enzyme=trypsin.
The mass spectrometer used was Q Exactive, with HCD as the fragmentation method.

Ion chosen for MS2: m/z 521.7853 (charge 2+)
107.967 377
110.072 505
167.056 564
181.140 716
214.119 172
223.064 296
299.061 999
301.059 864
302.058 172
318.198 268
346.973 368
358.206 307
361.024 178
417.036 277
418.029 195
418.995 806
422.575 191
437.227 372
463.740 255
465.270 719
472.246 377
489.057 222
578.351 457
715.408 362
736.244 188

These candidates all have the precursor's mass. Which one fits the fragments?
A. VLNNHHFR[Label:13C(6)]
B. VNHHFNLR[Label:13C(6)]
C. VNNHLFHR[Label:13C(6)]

Candidate C, VNNHLFHR[Label:13C(6)]. The number of matched b and y ions is 3 for A, 3 for B and 8 for C.

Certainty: near certain
Labelled peaks: 181.14: y1; 318.20: y2; 465.27: y3; 578.35: y4; 715.41: y5; 358.21: y5++; 472.25: y7++; 214.12: b2; 463.74: y7-NH3++; 110.07: imm. H